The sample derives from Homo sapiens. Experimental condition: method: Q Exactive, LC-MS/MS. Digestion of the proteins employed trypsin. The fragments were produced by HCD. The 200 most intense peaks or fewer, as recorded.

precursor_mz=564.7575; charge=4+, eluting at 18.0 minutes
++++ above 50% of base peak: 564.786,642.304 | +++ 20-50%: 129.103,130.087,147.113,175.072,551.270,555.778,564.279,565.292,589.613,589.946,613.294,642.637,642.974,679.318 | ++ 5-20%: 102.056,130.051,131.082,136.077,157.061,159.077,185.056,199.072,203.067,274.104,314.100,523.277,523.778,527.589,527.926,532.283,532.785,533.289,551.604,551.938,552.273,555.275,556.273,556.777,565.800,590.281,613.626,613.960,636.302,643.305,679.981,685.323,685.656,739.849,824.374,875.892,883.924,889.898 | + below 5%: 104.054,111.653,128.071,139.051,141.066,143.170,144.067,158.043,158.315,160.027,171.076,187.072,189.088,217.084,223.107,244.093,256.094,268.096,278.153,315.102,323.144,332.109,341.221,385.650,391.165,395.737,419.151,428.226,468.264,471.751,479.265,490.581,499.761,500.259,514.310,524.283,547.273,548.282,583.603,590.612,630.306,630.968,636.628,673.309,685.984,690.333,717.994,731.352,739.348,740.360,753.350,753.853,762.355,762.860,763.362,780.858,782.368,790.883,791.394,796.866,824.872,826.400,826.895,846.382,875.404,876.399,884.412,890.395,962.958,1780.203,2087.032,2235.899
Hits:
- DSESADAGGAQRGNSRASSSSMK [0.90]
PTMs: none | Chemical formula: C84H142N32O39S | Mass error: +7.8 ppm | Share of listed intensity explained: 55% | Protein's organism: Homo sapiens | Precursor neutral mass: 2255.001 Da
Peak identities:
642.30: y20+++
642.64: y20+++ iso1
551.27: y17+++
147.11: y1
129.10: y1-H2O
589.95: y18+++ iso1
589.61: y18+++
175.07: a2
130.09: y1-NH3
613.29: y19+++
679.32: y7-H2O
642.97: y20+++ iso2
613.63: y19+++ iso1
685.32: y21+++
102.06: imm E
203.07: b2
551.60: y17+++ iso1
685.66: y21+++ iso1
613.96: y19+++ iso2
185.06: b2-H2O
643.31: y20+++ iso3
314.10: b3-H2O
199.07: SE-H2O internal
551.94: y17+++ iso2
590.28: y18+++ iso2
131.08: SA-CO internal
552.27: y17+++ iso3
274.10: SAD internal
527.59: y16+++
159.08: SA internal
527.93: y16+++ iso1
883.92: y18++
782.37: y16-NH3++
217.08: SE internal
826.40: y17++
590.61: y18+++ iso3
256.09: SAD-H2O internal
875.40: y18-NH3++
104.05: imm M
826.90: y17++ iso1
790.88: y16++
278.15: y2
141.07: SA-H2O internal
187.07: AD internal
962.96: y20++
244.09: DAG internal
332.11: b3
315.10: b3-H2O iso1
189.09: SE-CO internal